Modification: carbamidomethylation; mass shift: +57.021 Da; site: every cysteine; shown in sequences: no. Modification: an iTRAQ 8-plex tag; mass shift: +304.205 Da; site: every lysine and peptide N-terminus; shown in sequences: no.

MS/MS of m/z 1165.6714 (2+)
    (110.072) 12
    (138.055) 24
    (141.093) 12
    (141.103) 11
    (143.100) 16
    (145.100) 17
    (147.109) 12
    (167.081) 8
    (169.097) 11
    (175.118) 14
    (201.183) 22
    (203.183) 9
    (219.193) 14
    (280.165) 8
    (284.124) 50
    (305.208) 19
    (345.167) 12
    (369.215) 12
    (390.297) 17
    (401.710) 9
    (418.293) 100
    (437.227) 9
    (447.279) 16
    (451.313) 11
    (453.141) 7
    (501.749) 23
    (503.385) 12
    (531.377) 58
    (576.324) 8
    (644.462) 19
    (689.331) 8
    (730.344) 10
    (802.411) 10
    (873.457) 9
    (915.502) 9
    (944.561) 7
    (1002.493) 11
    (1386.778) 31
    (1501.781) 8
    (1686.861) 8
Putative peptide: LIIGQN(+0.98)GILSTPAVSCIIR
ID confidence: 90%
PTMs: deamidation on N6; Formula: C96[13C]7H180N27[15N]O30S; Theoretical neutral mass: 2329.3346 Da; Matched intensity: 48%; Bonds covered: 7 of 18; Species: Homo sapiens
Peak identities: 175.118 is y1, 915.502 is y8, 1386.778 is y13, 1501.781 is y14, 1686.861 is y16, 418.293 is b1, 531.377 is b2, 644.462 is b3, 944.561 is b6, 390.297 is a1, 503.385 is a2, 141.103 is internal PA-CO, 169.097 is internal PA, 305.208 is whole tag

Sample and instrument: The analysed material came from Homo sapiens. Experimental condition: material: uterosacral ligament connective tissue. Digestion of the proteins employed trypsin. MS/MS acquired on Q Exactive.